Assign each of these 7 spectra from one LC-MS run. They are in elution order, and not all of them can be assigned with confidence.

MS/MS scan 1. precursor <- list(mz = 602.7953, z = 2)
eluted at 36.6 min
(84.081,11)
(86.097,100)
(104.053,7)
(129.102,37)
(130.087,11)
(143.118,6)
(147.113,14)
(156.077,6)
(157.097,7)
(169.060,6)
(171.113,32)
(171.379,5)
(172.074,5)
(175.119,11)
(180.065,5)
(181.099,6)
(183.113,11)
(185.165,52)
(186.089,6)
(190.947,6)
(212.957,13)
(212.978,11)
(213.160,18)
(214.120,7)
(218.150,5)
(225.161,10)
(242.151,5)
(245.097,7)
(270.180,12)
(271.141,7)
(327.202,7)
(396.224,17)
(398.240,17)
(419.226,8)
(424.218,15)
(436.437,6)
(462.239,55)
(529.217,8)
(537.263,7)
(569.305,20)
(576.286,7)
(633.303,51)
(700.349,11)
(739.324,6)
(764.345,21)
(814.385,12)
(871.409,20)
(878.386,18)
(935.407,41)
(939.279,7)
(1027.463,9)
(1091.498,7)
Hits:
- IGVGNMGNPM(ox)AK (95%)
- IGVGNMGNP(ox)MAK (5%)
Localization is not certain.
Elemental formula: C49H85N15O16S2 | Calculated mass: 1203.5740 Da | Species: Bos taurus | Measured neutral mass: 1203.576 Da
Peaks accounted for, taking the likeliest candidate: 147.113 [y1] | 218.150 [y2] | 462.239 [y4] | 576.286 [y5] | 633.303 [y6] | 764.345 [y7] | 878.386 [y8] | 935.407 [y9] | 1091.498 [y11] | 171.113 [b2] | 270.180 [b3] | 327.202 [b4] | 129.102 [y1-H2O] | 130.087 [y1-NH3] | 398.240 [y4-CH4SO] | 569.305 [y6-CH4SO] | 700.349 [y7-CH4SO] | 814.385 [y8-CH4SO] | 871.409 [y9-CH4SO] | 424.218 [b5-NH3] | 143.118 [a2] | 157.097 [internal GV] | 172.074 [internal GN] | 214.120 [internal GVG] | 245.097 [internal PM(ox)] | 271.141 [internal VGN] | 84.081 [immonium K-NH3] | 86.097 [immonium L/I] | 104.053 [immonium M]

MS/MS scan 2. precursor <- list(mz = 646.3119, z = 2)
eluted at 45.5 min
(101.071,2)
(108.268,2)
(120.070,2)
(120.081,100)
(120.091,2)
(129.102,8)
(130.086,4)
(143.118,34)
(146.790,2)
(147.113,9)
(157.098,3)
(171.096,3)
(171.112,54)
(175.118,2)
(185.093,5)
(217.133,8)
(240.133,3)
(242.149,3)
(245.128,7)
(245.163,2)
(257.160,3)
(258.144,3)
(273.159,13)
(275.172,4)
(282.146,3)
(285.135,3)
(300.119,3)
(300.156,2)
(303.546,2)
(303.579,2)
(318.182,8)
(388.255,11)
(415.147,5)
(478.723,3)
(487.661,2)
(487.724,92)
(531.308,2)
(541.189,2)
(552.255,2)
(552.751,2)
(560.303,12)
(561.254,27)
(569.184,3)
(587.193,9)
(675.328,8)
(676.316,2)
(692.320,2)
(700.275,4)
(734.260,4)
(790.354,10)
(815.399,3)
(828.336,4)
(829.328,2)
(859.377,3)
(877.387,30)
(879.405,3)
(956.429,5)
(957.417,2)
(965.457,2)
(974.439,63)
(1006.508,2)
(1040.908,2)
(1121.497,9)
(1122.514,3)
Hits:
- AVFPSDDGDLQK (99%)
Elemental formula: C56H86N14O21 | Calculated mass: 1290.6092 Da | Measured neutral mass: 1290.609 Da
Peaks accounted for: 147.113 [y1] | 275.172 [y2] | 388.255 [y3] | 560.303 [y5] | 675.328 [y6] | 790.354 [y7] | 877.387 [y8] | 974.439 [y9] | 487.724 [y9 2+] | 1121.497 [y10] | 561.254 [y10 2+] | 171.112 [b2] | 318.182 [b3] | 129.102 [y1-H2O] | 130.086 [y1-NH3] | 257.160 [y2-H2O] | 258.144 [y2-NH3] | 859.377 [y8-H2O] | 956.429 [y9-H2O] | 957.417 [y9-NH3] | 478.723 [y9-H2O 2+] | 552.255 [y10-H2O 2+] | 552.751 [y10-NH3 2+] | 143.118 [a2] | 157.098 [internal PS-CO] | 185.093 [internal PS] | 217.133 [internal FP-CO] | 242.149 [internal LQ] | 245.128 [internal FP] | 300.119 [internal PSD] | 415.147 [internal PSDD] | 587.193 [internal PSDDGD] | 101.071 [immonium Q] | 120.081 [immonium F]

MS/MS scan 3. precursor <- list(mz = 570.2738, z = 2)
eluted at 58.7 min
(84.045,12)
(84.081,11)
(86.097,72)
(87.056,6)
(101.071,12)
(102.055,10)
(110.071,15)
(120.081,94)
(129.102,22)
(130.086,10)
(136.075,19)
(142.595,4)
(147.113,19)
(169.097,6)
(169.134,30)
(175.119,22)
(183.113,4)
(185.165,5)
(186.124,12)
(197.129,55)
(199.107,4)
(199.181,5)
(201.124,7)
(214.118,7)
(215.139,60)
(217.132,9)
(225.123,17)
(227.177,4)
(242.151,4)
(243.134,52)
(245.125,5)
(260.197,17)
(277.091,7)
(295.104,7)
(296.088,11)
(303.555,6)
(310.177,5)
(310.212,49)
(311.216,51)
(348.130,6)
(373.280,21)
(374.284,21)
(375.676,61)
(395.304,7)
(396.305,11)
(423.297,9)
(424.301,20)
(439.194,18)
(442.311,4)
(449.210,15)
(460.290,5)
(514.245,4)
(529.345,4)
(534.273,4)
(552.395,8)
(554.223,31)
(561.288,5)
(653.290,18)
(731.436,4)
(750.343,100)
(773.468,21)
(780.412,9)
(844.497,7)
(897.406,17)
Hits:
- ELFPVDTM(diox)R (90%)
Elemental formula: C49H78N12O17S | Calculated mass: 1138.5329 Da | Species: Bos taurus | Measured neutral mass: 1138.533 Da
Peaks accounted for: 175.119 [y1] | 439.194 [y3] | 554.223 [y4] | 653.290 [y5] | 750.343 [y6] | 375.676 [y6 2+] | 897.406 [y7] | 449.210 [y7 2+] | 243.134 [b2] | 225.123 [b2-H2O] | 102.055 [a1] | 215.139 [a2] | 169.134 [internal PV-CO] | 197.129 [internal PV] | 217.132 [internal FP-CO] | 245.125 [internal FP] | 84.045 [immonium E-H2O] | 86.097 [immonium L/I] | 120.081 [immonium F]

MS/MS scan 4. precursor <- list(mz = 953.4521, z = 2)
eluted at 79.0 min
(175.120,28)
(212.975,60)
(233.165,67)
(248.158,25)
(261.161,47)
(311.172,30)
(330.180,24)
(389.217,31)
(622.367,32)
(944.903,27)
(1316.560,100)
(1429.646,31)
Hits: no reliable match
Measured neutral mass: 1904.890 Da

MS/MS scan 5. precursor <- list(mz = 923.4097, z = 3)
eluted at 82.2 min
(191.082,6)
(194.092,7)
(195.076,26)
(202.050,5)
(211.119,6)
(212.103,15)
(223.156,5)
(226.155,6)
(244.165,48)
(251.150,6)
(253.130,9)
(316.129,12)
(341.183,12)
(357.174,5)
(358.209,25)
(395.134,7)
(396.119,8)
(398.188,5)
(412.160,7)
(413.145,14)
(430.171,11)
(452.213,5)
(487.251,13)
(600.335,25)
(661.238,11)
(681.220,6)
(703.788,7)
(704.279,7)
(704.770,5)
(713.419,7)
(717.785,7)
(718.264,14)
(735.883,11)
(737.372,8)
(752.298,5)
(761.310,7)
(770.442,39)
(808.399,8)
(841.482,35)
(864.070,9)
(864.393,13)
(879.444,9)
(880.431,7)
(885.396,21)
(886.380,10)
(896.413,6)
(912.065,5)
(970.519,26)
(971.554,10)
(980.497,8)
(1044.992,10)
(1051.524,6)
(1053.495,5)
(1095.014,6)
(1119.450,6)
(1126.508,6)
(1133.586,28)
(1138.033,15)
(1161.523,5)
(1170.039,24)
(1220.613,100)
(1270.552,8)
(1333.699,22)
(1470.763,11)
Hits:
- NPWS(ph)MDENLMHISYEAGILENPK (90%)
Elemental formula: C118H179N30O41PS2 | Calculated mass: 2767.2023 Da | Species: Bos taurus | Measured neutral mass: 2767.207 Da
Peaks accounted for: 244.165 [y2] | 358.209 [y3] | 487.251 [y4] | 600.335 [y5] | 713.419 [y6] | 770.442 [y7] | 841.482 [y8] | 970.519 [y9] | 1133.586 [y10] | 1220.613 [y11] | 1333.699 [y12] | 1470.763 [y13] | 735.883 [y13 2+] | 885.396 [y22 3+] | 212.103 [b2] | 718.264 [b11 2+] | 226.155 [y2-H2O] | 341.183 [y3-NH3] | 1270.552 [y21-NH3 2+] | 194.092 [b2-H2O] | 195.076 [b2-NH3] | 223.156 [internal HI-CO] | 251.150 [internal HI]

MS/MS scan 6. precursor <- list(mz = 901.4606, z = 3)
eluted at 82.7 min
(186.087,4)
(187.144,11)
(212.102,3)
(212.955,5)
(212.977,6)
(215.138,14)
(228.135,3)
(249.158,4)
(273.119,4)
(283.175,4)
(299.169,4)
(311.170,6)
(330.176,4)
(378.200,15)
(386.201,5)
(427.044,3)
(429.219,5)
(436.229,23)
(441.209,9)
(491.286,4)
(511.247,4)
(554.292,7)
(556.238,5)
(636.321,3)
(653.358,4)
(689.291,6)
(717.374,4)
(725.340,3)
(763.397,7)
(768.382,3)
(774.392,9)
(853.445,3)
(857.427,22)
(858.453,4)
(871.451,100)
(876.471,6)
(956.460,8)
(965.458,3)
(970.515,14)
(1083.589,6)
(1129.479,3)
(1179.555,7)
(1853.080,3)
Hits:
- TIYISGQLGMDPASGQLVPGGVAE(me)EAK (20%)
- TIYISGQLGMDPASGQLVPGGVAEE(me)AK (20%)
- another sequence or form (60%)
Localization is not certain.
Measured neutral mass: 2701.360 Da
Peaks accounted for, taking the likeliest candidate: 717.374 [y7] | 774.392 [y8] | 871.451 [y9] | 436.229 [y9 2+] | 970.515 [y10] | 1083.589 [y11] | 215.138 [b2] | 378.200 [b3] | 491.286 [b4] | 763.397 [b7] | 876.471 [b8] | 1179.555 [b11] | 853.445 [y9-H2O] | 858.453 [b8-H2O] | 187.144 [a2] | 186.087 [internal GQ] | 212.102 [internal PGG] | 228.135 [internal GVA] | 273.119 [internal SGQ] | 299.169 [internal GQL] | 311.170 [internal VPGG] | 386.201 [internal ISGQ] | 441.209 [internal PASGQ] | 554.292 [internal PASGQL]

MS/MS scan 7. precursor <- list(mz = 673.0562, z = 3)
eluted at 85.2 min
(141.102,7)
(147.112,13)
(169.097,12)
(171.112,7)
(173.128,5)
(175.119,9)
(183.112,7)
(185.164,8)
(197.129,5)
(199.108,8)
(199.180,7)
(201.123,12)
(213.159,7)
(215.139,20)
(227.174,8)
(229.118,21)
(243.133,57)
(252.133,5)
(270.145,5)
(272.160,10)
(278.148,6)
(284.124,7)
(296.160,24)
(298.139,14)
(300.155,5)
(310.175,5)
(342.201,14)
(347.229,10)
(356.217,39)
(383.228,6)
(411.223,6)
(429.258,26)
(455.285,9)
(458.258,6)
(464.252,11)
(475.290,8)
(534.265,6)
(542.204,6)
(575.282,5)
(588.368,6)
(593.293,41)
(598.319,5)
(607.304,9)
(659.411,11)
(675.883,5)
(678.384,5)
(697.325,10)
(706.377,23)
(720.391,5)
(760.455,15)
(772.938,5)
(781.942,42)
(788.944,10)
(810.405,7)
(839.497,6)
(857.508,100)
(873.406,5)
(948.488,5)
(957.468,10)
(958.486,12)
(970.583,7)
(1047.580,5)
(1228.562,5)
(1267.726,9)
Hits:
- VE(me)LVPPTPAEIPTAIQSLK (85%)
- another sequence or form (15%)
Elemental formula: C93H157N21O28 | Calculated mass: 2016.1507 Da | Measured neutral mass: 2016.147 Da
Peaks accounted for: 147.112 [y1] | 347.229 [y3] | 475.290 [y4] | 588.368 [y5] | 659.411 [y6] | 760.455 [y7] | 857.508 [y8] | 429.258 [y8 2+] | 970.583 [y9] | 1267.726 [y12] | 781.942 [y15 2+] | 243.133 [b2] | 356.217 [b3] | 455.285 [b4] | 1047.580 [b10] | 458.258 [y4-NH3] | 839.497 [y8-H2O] | 675.883 [y13-H2O 2+] | 772.938 [y15-H2O 2+] | 215.139 [a2] | 141.102 [internal PA-CO] | 169.097 [internal PA] | 171.112 [internal PT-CO] | 173.128 [internal SL-CO] | 183.112 [internal SL-H2O] | 185.164 [internal LV-CO] | 197.129 [internal VP] | 199.108 [internal PT] | 201.123 [internal SL] | 213.159 [internal LV] | 252.133 [internal TPA-H2O] | 270.145 [internal TPA] | 278.148 [internal PPT-H2O] | 296.160 [internal PPT] | 298.139 [internal PAE] | 383.228 [internal IPTA] | 411.223 [internal PAEI] | 464.252 [internal PPTPA] | 593.293 [internal PPTPAE] | 598.319 [internal PTAIQS]

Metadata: Species of origin: Bos taurus. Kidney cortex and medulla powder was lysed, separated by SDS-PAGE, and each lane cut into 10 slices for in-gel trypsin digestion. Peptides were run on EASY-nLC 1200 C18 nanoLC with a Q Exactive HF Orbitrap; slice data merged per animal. Proteins were digested with trypsin. Run on Q Exactive HF.